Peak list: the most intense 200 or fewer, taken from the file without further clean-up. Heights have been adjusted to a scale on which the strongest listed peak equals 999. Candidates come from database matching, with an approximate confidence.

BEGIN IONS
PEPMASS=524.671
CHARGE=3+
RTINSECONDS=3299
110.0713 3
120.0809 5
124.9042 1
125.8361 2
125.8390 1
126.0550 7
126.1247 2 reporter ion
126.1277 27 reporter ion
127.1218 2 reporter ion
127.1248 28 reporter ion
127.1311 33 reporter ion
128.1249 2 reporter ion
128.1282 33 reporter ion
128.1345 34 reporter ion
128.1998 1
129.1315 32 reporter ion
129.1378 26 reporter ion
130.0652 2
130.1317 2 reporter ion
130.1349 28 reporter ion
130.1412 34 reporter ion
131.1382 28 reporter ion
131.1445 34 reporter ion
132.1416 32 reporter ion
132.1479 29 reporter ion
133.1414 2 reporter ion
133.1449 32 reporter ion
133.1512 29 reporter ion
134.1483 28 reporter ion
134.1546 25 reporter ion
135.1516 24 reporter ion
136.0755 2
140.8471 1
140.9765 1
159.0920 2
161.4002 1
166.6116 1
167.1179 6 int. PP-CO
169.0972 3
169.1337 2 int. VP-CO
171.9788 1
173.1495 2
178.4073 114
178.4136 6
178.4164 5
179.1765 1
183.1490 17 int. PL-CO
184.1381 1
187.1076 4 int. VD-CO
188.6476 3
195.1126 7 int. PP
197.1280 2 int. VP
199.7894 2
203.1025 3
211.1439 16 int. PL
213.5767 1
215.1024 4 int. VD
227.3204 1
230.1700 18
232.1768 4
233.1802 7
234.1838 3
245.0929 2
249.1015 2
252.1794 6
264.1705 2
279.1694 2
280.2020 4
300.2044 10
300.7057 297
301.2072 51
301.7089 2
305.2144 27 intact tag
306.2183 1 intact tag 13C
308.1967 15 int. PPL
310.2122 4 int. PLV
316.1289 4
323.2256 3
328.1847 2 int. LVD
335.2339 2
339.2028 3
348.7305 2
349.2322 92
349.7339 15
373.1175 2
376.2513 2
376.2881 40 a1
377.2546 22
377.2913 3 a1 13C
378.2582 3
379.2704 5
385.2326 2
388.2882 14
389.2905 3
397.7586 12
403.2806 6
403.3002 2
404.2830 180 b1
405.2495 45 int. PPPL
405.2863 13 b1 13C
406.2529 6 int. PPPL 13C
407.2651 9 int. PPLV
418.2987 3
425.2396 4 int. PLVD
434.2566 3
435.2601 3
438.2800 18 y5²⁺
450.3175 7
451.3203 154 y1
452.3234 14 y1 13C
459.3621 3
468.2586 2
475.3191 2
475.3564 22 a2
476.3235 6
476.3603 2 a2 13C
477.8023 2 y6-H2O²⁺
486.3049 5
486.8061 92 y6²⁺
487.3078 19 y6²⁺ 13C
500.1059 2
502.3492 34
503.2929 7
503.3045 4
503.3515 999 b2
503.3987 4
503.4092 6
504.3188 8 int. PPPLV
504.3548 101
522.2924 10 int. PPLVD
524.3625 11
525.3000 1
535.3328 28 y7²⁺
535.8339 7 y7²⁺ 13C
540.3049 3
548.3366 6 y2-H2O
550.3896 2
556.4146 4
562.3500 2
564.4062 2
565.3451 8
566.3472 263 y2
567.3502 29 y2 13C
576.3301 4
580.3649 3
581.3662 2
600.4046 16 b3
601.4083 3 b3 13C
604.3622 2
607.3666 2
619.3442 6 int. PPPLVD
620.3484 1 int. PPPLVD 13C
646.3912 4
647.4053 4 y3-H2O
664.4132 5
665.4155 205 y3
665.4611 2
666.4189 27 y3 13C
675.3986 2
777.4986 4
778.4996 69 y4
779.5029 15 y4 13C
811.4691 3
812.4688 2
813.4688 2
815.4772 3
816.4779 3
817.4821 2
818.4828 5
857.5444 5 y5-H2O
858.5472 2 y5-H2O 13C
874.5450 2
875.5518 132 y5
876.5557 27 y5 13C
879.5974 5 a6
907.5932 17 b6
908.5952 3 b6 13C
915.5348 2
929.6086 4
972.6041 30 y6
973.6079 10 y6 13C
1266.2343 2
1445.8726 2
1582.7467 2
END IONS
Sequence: (+304.21)-VVPPPLVDK(+304.21)
Estimated confidence: 99%
Mods: a TMTpro tag on the N-terminus and a TMTpro tag on K9; Protein: PDZ domain-containing protein 8 (PDZD8, Q8NEN9); Observed mass: 1570.991 Da; Residues whose order the peaks leave open: none

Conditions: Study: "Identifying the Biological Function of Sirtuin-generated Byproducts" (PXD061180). Sample: Homo sapiens. The study asks whether O-acetyl-ADP-ribose, a byproduct of sirtuin deacetylation, and related metabolites bind proteins. HCT116 cell lysates were treated with water or each metabolite, heated over a temperature gradient, and the soluble proteome was quantified in one TMTpro multiplex using a proteome integral solubility (PISA) assay. The runs are basic reversed-phase fractions of that single multiplex. Recorded for this sample: strain: HCT116; material: cell lysate; extract: soluble fraction after 48-58 °C heat gradient; multiplexed treatments: water control, O-acetyl-ADP-ribose, ADP-ribose, nicotinamide, NAD, AMP (1 mM each). Proteins were digested with trypsin. Spectra from Orbitrap Fusion Lumos, fragmentation method HCD.